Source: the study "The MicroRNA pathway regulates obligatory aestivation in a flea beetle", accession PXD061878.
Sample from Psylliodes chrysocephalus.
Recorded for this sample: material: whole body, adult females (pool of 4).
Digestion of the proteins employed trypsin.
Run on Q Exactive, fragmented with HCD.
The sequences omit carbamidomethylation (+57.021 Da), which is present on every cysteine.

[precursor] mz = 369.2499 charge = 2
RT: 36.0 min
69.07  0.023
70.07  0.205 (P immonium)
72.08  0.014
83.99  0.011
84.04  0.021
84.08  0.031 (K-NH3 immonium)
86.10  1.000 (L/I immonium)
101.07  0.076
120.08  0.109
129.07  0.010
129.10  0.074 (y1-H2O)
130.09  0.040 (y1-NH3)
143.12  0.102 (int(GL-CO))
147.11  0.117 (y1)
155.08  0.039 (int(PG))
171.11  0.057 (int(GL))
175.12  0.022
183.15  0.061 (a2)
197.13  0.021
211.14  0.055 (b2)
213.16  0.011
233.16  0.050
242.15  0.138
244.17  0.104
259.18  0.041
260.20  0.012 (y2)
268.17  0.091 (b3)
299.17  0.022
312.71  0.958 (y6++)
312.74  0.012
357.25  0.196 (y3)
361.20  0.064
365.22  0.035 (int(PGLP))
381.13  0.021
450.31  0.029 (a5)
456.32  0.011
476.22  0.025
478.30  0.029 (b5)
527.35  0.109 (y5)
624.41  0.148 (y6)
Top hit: IPGLPLK (prob. 99%)
Modified residues: none | Precursor error: +0.7 ppm | Backbone bonds with an ion: 6 of 6 | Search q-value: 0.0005 | From protein: polyribonucleotide nucleotidyltransferase (PSYICH_LOCUS13330, A0A9P0D3R5) | Taxon: Psylliodes chrysocephalus | Measured neutral mass: 736.485 Da | Residues the ladder does not order: none